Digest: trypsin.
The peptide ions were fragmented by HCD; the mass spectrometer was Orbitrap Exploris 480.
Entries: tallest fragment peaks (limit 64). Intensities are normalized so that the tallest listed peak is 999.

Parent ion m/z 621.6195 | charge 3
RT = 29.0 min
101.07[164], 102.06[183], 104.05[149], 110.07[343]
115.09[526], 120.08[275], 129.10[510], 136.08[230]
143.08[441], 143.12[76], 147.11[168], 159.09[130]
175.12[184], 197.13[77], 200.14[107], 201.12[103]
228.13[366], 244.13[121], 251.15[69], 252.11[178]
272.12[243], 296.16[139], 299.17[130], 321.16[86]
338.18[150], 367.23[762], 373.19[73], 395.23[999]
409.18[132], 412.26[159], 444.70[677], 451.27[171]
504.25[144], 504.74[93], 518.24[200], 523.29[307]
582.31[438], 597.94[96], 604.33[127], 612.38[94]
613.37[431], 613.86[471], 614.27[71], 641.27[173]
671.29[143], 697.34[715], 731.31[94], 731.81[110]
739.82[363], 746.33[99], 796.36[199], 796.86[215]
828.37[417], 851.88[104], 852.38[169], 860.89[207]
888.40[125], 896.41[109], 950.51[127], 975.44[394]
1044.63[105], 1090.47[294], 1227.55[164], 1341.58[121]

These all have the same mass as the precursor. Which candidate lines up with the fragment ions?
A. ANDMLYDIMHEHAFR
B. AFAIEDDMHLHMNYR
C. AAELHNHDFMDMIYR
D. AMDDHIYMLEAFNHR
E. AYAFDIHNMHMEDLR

C, namely AAELHNHDFMDMIYR.

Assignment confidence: 99%
Ions assigned: 175.12 y(1) | 338.18 y(2) | 451.27 y(3) | 582.31 y(4) | 697.34 y(5) | 828.37 y(6) | 975.44 y(7) | 1090.47 y(8) | 1227.55 y(9) | 614.27 y(9)^2+ | 1341.58 y(10) | 671.29 y(10)^2+ | 739.82 y(11)^2+ | 796.36 y(12)^2+ | 860.89 y(13)^2+ | 896.41 y(14)^2+ | 597.94 y(14)^3+ | 143.08 b(2) | 272.12 b(3) | 888.40 b(8) | 444.70 b(8)^2+ | 518.24 b(9)^2+ | 641.27 b(11)^2+ | 321.16 y(2)-NH3 | 731.31 y(11)-NH3^2+ | 851.88 y(13)-H2O^2+ | 852.38 y(13)-NH3^2+ | 504.25 b(5)-H2O | 115.09 a(2) | 244.13 a(3) | 251.15 int LH | 252.11 int HN | 102.06 E immonium | 104.05 M immonium | 110.07 H immonium | 120.08 F immonium | 136.08 Y immonium | 731.81 y(11)-NH3^2+ isotope | 796.86 y(12)^2+ isotope